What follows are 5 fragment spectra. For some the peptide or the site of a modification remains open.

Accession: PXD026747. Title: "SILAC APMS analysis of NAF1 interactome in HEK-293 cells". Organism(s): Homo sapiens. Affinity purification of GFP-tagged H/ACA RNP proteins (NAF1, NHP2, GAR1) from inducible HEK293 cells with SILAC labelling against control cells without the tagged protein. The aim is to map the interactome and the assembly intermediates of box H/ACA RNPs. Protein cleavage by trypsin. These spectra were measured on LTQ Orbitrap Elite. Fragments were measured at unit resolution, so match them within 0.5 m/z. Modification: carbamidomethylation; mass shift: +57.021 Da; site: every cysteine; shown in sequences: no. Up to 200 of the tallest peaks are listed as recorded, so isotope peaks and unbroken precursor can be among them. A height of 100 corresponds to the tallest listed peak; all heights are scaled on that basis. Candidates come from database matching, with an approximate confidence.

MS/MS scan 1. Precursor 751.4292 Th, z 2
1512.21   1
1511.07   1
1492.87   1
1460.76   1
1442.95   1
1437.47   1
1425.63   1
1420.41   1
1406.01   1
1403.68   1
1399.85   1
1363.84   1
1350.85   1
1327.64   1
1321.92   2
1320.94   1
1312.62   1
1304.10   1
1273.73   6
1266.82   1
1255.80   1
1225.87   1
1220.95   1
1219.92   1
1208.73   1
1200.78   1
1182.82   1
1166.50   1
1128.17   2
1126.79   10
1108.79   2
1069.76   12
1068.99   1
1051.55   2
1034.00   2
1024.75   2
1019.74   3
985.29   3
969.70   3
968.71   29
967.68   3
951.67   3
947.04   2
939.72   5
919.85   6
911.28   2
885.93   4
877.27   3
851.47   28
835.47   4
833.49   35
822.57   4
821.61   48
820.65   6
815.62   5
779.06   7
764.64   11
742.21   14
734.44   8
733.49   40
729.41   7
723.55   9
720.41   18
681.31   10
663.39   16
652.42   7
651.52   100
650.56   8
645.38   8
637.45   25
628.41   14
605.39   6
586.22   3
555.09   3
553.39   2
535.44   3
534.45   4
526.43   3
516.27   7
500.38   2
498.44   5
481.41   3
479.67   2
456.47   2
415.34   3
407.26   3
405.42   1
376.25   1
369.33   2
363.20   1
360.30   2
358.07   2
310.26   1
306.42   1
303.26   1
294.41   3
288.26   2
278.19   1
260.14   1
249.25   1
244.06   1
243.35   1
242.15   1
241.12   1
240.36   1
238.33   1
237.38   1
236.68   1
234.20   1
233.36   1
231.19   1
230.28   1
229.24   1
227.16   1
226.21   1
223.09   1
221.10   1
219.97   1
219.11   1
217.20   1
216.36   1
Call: EVFGTFGIPFLLR[Label:13C(6)]
Certainty: near certain, 99%
Explained intensity: 64%
Bond coverage: 9 of 12
Organism: Homo sapiens
Peak annotations: {"651.52": "y5", "821.61": "y7", "833.49": "b8-H2O", "968.71": "y8", "851.47": "b8", "637.45": "y11++", "720.41": "b7-H2O", "663.39": "b6-H2O", "628.41": "y11-H2O++", "1069.76": "y9", "764.64": "y6", "681.31": "b6", "1126.79": "y10", "652.42": "y5 13C", "516.27": "b5-H2O", "1273.73": "y11", "534.45": "b5", "822.57": "y7 13C", "415.34": "b4-H2O", "969.70": "y8 13C", "526.43": "y9-H2O++", "407.26": "y3", "951.67": "y8-NH3", "294.41": "y2", "1108.79": "y10-H2O"}

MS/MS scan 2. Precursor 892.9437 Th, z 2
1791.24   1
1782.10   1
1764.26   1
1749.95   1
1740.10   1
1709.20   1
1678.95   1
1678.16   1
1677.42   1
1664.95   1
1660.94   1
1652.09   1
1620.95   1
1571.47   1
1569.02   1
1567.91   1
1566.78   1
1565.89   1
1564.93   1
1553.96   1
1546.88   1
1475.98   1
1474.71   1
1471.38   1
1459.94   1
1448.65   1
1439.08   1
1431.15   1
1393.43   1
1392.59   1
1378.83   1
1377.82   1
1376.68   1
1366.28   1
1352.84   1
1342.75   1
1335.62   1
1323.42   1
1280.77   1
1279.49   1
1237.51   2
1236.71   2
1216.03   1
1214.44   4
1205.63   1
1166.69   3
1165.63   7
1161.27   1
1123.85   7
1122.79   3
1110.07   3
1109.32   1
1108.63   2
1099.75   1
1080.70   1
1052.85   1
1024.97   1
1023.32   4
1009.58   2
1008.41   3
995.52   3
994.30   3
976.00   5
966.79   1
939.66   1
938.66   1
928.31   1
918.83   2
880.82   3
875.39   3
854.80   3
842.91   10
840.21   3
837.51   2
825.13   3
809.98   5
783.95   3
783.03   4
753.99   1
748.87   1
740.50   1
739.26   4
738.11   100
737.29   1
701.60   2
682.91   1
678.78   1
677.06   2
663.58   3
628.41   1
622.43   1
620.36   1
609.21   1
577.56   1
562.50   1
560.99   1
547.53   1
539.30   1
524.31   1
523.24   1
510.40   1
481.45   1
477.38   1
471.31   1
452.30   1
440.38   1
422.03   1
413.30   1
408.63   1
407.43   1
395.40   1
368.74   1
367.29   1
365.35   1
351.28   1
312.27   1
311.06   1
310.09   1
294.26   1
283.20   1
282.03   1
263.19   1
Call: no confident match

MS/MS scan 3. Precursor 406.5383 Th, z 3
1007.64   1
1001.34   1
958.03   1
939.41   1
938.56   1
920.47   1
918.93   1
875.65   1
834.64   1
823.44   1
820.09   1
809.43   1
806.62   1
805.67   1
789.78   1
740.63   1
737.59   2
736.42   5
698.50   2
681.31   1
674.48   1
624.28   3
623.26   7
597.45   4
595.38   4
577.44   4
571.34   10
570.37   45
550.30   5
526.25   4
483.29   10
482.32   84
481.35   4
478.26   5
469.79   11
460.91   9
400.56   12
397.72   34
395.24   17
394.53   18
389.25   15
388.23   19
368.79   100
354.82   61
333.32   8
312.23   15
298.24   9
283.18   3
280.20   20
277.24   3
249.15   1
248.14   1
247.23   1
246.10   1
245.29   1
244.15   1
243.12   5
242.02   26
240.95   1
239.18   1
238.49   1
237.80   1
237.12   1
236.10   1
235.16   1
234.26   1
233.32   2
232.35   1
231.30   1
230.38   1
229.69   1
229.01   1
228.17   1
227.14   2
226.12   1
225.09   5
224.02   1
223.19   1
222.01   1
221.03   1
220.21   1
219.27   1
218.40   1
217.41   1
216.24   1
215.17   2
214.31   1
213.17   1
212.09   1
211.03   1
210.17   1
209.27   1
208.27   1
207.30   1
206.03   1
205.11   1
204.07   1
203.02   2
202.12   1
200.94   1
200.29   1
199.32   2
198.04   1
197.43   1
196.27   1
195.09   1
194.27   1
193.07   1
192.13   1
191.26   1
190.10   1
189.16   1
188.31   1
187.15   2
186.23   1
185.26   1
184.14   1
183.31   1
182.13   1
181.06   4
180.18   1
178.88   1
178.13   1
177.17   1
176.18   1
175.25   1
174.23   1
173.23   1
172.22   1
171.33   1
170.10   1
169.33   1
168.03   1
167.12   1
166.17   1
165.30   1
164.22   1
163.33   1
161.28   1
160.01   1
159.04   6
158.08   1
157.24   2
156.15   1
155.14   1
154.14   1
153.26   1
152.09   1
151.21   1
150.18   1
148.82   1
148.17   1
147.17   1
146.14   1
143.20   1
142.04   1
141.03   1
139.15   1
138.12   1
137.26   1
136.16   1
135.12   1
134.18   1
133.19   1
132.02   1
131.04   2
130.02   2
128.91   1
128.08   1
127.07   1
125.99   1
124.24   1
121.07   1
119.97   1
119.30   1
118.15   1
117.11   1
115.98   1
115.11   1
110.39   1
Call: SDHWPLSDVR[Label:13C(6)]
Certainty: near certain, 99%
Explained intensity: 53%
Bond coverage: 6 of 9
Organism: Homo sapiens
Peak annotations: {"368.79": "b6++", "482.32": "y4", "242.02": "y4++", "280.20": "y2", "395.24": "y3", "312.23": "b5++ or a3", "400.56": "prec-H2O+++", "469.79": "b8++", "483.29": "y4 13C", "298.24": "y5++", "460.91": "b8-H2O++", "623.26": "b5", "159.04": "W immonium", "736.42": "b6", "595.38": "y5", "526.25": "b4", "577.44": "y5-H2O", "181.06": "y1", "624.28": "b5 13C", "737.59": "b6 13C"}

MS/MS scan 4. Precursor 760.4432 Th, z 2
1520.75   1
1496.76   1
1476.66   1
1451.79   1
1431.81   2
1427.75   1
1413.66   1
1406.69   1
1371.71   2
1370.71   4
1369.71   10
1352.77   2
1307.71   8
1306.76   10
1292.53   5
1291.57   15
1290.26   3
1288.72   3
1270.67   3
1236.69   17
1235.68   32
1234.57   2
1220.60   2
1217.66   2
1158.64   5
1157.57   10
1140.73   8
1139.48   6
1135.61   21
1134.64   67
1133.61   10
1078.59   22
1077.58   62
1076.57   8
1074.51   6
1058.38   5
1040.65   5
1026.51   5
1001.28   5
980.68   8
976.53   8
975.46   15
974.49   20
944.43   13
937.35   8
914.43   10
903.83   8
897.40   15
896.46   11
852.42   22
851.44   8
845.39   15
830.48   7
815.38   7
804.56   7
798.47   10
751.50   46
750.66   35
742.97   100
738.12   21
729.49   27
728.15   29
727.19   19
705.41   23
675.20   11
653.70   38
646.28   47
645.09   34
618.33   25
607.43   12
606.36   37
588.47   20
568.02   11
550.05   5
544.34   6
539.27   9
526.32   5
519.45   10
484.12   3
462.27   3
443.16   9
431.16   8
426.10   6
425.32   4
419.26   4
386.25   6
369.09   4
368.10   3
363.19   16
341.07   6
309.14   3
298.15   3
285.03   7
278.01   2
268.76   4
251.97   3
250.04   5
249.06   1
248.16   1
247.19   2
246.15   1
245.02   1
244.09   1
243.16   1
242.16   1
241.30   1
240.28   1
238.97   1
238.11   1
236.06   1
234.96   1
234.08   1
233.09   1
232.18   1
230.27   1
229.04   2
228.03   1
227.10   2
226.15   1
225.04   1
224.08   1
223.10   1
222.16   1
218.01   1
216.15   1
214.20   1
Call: VNATGPQFVSGVIVK[Label:2H(4)]
Certainty: near certain, 99%
Explained intensity: 51%
Bond coverage: 13 of 14
Organism: Homo sapiens
Peak annotations: {"1134.64": "y11", "1077.58": "y10", "751.50": "prec-H2O++", "653.70": "y13++", "606.36": "y6", "1235.68": "y12", "618.33": "y12++", "705.41": "y7", "852.42": "y8", "1078.59": "y10 13C", "1135.61": "y11 13C", "1236.69": "y12 13C", "363.19": "y3", "897.40": "b9-NH3", "607.43": "y6 13C", "568.02": "y11++", "896.46": "b9-H2O", "519.45": "y5", "1157.57": "b12", "1306.76": "y13", "914.43": "b9", "1369.71": "b14", "539.27": "y10++", "443.16": "b5", "1307.71": "y13 13C", "980.68": "y9", "815.38": "b8", "285.03": "b3", "1139.48": "b12-H2O", "426.10": "b5-NH3", "386.25": "b4", "1058.38": "b11", "250.04": "y2", "1158.64": "b12 13C", "369.09": "b4-NH3", "1370.71": "b14 13C", "1270.67": "b13", "368.10": "b4-H2O", "1288.72": "y13-H2O", "462.27": "y4", "1352.77": "b14-NH3"}

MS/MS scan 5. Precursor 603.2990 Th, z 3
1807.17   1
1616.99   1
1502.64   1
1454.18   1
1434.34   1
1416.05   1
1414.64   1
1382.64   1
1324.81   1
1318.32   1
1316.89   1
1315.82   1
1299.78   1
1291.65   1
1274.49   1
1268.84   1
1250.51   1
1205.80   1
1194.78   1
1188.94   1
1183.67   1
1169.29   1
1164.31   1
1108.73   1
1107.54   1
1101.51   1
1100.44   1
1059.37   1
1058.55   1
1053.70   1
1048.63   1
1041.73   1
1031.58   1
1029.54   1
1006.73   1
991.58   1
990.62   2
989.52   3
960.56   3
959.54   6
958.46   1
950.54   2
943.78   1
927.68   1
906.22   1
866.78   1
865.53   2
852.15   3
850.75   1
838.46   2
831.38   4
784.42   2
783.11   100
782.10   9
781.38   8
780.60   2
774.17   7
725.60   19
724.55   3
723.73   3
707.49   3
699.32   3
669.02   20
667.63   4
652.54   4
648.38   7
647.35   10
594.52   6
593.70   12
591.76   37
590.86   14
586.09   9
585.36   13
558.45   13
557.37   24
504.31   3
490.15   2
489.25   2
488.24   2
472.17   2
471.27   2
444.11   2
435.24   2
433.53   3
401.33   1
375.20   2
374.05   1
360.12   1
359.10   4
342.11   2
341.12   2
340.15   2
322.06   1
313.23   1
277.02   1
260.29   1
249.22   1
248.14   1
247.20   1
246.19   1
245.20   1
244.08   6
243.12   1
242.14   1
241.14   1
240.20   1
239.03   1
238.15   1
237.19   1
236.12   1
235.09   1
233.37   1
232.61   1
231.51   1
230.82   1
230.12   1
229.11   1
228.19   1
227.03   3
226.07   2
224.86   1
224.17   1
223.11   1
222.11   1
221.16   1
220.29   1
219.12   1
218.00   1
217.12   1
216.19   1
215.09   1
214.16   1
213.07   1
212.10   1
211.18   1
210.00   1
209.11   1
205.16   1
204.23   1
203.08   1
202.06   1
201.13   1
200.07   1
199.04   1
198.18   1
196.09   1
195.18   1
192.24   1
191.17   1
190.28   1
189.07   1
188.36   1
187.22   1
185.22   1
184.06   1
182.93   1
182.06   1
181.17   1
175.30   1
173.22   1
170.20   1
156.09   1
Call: DQDLTQEIAMEHFVK[Label:2H(4)]
Certainty: likely, 80%
Lower-ranked matches: other (long shot, 20%)
Peak annotations: {"783.11": "y13++", "669.02": "y11++", "725.60": "y12++", "244.08": "b2", "359.10": "b3", "227.03": "b2-NH3", "433.53": "y7++", "865.53": "y7", "490.15": "y8++", "341.12": "b3-H2O", "360.12": "b3 13C"}